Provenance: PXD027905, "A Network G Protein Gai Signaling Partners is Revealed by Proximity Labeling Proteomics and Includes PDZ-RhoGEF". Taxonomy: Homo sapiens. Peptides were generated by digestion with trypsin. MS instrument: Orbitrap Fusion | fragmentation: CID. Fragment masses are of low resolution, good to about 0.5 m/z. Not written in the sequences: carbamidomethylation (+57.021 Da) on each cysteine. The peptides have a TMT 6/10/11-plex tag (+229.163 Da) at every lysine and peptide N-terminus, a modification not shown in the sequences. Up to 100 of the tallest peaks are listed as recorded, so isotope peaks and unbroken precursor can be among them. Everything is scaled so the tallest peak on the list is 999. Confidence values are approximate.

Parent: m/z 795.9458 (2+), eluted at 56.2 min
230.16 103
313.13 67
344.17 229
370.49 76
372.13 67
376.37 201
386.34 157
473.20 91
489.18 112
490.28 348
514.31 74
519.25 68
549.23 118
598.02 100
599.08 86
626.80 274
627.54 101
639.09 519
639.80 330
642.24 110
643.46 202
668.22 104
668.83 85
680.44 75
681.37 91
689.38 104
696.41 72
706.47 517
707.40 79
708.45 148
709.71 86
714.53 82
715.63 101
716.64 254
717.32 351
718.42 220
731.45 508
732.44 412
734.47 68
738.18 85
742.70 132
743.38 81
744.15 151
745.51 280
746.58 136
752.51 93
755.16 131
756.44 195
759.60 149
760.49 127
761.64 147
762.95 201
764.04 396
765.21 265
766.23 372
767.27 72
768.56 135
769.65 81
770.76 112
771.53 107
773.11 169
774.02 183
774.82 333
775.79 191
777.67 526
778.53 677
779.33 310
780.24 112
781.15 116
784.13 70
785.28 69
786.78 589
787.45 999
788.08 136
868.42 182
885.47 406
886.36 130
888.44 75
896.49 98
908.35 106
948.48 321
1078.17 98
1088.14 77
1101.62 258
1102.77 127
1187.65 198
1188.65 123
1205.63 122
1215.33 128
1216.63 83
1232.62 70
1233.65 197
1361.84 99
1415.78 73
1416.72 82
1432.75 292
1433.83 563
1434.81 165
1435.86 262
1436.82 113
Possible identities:
1. RQELESENK (prob. 0.98)
Formula: C61[13C]8H117N17[15N]2O23
Mass error: -0.5 ppm
Intensity explained: 21%
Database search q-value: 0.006
Identified fragments: 376.37 y1 | 490.28 y2 | 706.47 y4 | 948.48 y6 | 1205.63 y8 | 386.34 b1 | 514.31 b2 | 643.46 b3 | 756.44 b4 | 885.47 b5 | 1101.62 b7 | 689.38 y4-NH3 | 868.42 b5-NH3 | 786.78 precursor-H2O++ | 707.40 y4 iso1 | 886.36 b5 iso1 | 1102.77 b7 iso1